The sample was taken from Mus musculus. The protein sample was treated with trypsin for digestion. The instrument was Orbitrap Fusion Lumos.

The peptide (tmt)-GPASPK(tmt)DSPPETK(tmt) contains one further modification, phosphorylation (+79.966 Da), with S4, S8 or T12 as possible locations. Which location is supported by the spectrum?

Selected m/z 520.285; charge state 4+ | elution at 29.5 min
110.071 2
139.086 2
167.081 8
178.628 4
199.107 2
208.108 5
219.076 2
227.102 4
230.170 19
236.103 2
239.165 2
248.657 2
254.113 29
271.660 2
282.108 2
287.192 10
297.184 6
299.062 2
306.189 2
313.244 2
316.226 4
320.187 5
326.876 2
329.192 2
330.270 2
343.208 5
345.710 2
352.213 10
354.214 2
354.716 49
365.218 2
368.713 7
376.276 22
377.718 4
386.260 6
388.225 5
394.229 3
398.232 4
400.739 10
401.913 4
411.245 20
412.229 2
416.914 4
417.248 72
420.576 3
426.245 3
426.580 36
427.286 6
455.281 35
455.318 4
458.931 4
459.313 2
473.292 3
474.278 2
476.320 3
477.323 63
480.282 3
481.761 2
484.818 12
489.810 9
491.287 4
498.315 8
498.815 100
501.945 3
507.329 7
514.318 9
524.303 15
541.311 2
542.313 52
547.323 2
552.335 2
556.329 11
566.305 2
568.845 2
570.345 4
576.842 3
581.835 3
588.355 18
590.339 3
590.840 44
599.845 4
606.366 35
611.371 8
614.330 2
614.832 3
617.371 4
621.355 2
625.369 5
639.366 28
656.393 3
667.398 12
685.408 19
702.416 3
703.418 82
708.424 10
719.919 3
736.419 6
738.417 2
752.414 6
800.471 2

Modified at S8: (tmt)-GPASPK(tmt)DS(ph)PPETK(tmt). With the modification on S8 there is a fit to b6^2 at 498.815, b4 at 542.313 and b7^2 at 556.329; with it on S4 there is not. What is seen for y2 at 477.323, y3 at 606.366 and y4 at 703.418 fits S8 and does not fit T12.

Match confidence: 98%
Matched peaks: 199.107 -> internal-PE-28, 227.102 -> internal-PE, 230.170 -> whole tag, 239.165 -> y2^2, 287.192 -> b1, 343.208 -> y4-18^2, 352.213 -> y4^2, 376.276 -> y1, 400.739 -> y5^2, 427.286 -> a3, 455.281 -> b3, 455.318 -> internal-PK(tmt), 459.313 -> y2-18, 473.292 -> internal-K(tmt)D, 477.323 -> y2, 489.810 -> b6-18^2, 498.815 -> b6^2, 514.318 -> a4, 524.303 -> b4-18, 542.313 -> b4, 547.323 -> b7-18^2, 556.329 -> b7^2, 570.345 -> internal-PK(tmt)D, 588.355 -> y3-18, 590.840 -> b8-98^2, 606.366 -> y3, 611.371 -> a5, 621.355 -> b5-18, 639.366 -> b5, 685.408 -> y4-18, 703.418 -> y4, 719.919 -> y9-98^2, 752.414 -> b11-98^2, 800.471 -> y5